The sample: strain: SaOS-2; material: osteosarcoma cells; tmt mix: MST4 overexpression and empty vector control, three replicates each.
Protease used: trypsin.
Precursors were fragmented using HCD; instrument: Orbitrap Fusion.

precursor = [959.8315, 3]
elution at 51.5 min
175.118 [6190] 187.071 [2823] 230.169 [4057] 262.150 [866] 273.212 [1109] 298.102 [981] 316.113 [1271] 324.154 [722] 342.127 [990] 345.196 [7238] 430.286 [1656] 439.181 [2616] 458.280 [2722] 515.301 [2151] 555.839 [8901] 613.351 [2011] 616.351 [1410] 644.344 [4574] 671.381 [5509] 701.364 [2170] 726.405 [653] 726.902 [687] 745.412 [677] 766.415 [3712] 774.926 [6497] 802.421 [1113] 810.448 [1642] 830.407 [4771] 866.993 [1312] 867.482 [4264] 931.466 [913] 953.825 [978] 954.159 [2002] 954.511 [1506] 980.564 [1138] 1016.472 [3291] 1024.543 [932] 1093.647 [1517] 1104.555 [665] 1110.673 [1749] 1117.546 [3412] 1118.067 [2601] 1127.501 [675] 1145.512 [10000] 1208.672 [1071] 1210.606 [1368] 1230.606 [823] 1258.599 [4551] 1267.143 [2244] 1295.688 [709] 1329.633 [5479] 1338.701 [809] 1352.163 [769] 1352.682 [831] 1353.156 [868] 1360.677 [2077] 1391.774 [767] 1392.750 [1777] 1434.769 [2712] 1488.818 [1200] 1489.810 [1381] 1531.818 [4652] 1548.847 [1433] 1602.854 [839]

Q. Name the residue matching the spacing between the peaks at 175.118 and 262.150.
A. The spacing of 87.032 matches serine (S), whose residue mass is 87.032.

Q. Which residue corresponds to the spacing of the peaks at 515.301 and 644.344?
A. A gap of 129.043 fits glutamate (E), residue mass 129.043.

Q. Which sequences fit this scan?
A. (+229.16)-DLGEGEEGELAPPEDLLGRPQALSR (0.99)

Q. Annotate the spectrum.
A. 1145.512 [b9], 555.839 [y10(2+)], 345.196 [b1], 774.926 [y14(2+)], 175.118 [y1], 671.381 [y6], 1329.633 [b11], 830.407 [b6], 1531.818 [y14-17], 644.344 [b4], 1258.599 [b10], 867.482 [y8-17], 230.169 [intact tag], 766.415 [y14-17(2+)], 1016.472 [b8], 187.071 [GE internal], 458.280 [b2], 1434.769 [y13-17], 439.181 [PPED internal], 1267.143 [y24(2+)], 701.364 [b5], 515.301 [b3], 613.351 [y11(2+)], 954.159 [precursor-17(3+)], 1110.673 [y10], 430.286 [a2], 810.448 [y15(2+)], 1093.647 [y10-17], 1548.847 [y14], 616.351 [a4], 1210.606 [y23(2+)], 866.993 [y16(2+)], 316.113 [EGE internal], 980.564 [y9-17], 1208.672 [y11-17], 342.127 [PED internal], 298.102 [EGE-18 internal], 953.825 [precursor-18(3+)], 1024.543 [y19(2+)], 262.150 [y2], 1602.854 [y15-17], 1230.606 [a10], 324.154 [PPE internal], 726.902 [y13(2+) iso1], 1127.501 [b9-18], 726.405 [y13(2+)]

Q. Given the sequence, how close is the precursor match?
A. Error +0.3 ppm vs. calculated m/z 959.8312.

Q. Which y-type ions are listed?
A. y1, y2, y6, y10, y11, y13, y14, y15, y16, y19, y23 and y24.

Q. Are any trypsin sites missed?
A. Count: 0.

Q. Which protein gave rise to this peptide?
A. Reticulophagy regulator 2 (RETREG2, Q8NC44), residues 356 to 380.